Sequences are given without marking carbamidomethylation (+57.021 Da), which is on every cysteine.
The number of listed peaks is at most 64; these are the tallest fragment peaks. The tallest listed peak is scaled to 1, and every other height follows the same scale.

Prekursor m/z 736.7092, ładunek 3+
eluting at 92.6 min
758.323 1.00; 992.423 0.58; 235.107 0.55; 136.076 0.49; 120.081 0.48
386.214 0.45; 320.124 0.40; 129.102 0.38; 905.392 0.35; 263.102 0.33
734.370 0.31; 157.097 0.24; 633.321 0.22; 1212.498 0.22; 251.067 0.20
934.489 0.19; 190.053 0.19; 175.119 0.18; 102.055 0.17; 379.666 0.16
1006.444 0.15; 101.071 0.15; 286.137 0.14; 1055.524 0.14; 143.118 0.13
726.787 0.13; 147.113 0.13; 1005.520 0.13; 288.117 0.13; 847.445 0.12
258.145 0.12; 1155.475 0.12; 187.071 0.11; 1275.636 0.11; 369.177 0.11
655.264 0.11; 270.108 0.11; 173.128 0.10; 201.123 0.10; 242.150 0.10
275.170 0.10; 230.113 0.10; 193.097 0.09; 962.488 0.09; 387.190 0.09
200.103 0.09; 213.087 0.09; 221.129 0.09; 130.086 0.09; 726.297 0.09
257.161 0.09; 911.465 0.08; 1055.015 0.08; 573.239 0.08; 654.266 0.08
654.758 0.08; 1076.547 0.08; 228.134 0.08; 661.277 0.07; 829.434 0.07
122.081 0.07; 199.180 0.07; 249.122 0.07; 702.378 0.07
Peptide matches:
  VGETFEAAKAQAASLTGTAEQK [0.99]
Elemental formula: C94H154N26O35
Theoretical neutral mass: 2207.1070 Da
Mass error: -0.6 ppm
Share of listed intensity explained: 37%
Precursor neutral mass: 2207.106 Da
Order not shown by the fragments: F5-A8, A10-Q11, G17-E20
Annotated peaks: Imm-F = 120.08; a2 = 129.10; y7 = 734.37; b2 = 157.10; y6 = 633.32; y9 = 934.49; Imm-E = 102.06; Imm-Q = 101.07; b3 = 286.14; y21++ isotope = 1055.52; y1 = 147.11; y10 = 1005.52; internal-GET = 288.12; y8 = 847.45; a3 = 258.15; y13 = 1275.64; b4-H2O = 369.18; internal-GET-H2O = 270.11; y2 = 275.17; internal-AAS = 230.11; b4 = 387.19; y1-NH3 = 130.09; y2-H2O = 257.16; y18++ = 911.47; y21++ = 1055.02; y11 = 1076.55; y8-H2O = 829.43; y14++ = 702.38

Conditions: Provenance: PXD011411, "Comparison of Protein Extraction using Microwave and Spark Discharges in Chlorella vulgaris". Source species: Chlorella vulgaris. Sample conditions: material: whole cells; treatment: spark discharge; extract: pellet; time: directly processed. The peptides result from digestion with trypsin. The instrument in this experiment was Q Exactive; ions were fragmented by HCD.